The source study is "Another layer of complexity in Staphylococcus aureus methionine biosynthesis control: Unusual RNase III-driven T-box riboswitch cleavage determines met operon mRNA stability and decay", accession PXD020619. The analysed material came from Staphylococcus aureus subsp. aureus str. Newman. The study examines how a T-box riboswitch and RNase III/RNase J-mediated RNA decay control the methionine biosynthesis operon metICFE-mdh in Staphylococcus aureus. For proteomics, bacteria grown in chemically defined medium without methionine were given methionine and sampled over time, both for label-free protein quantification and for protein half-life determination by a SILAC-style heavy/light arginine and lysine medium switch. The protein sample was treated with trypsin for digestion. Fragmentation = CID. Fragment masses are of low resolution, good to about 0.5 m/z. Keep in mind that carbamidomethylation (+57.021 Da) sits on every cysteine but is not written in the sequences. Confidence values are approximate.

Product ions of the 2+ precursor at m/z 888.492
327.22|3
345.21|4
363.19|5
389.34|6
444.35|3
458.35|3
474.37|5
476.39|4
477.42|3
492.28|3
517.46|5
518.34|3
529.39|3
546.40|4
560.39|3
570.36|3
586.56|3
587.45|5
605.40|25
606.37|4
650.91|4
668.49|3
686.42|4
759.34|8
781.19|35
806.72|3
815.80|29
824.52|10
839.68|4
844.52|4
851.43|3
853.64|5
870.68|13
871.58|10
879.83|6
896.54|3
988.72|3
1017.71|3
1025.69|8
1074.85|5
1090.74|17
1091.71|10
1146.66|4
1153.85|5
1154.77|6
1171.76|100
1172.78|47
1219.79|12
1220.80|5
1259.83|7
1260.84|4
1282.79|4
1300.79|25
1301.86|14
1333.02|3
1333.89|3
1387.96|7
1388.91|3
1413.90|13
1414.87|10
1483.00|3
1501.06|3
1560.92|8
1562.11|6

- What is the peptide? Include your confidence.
  SKFIEPSVEEIKLEK
Match probability: 0.99

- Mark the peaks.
  345.21 b3-H2O, 363.19 b3, 389.34 y3, 458.35 b4-H2O, 476.39 b4, 517.46 y4, 586.56 y10(2+), 587.45 b5-H2O, 605.40 b5, 606.37 b5 M+1, 650.91 y11(2+), 781.19 y13(2+), 815.80 b14(2+), 870.68 y7-H2O or b8-H2O, 1017.71 b9, 1146.66 b10, 1154.77 y10-NH3, 1171.76 y10, 1172.78 y10 M+1, 1259.83 b11, 1260.84 b11 M+1, 1282.79 y11-H2O, 1300.79 y11, 1301.86 y11 M+1, 1387.96 b12, 1388.91 b12 M+1, 1413.90 y12, 1414.87 y12 M+1, 1483.00 b13-H2O, 1501.06 b13, 1560.92 y13, 1562.11 y13 M+1

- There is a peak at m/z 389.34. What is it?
  m/z 389.34 is assigned as y3, that is, the last 3 residues (LEK), charge 1+.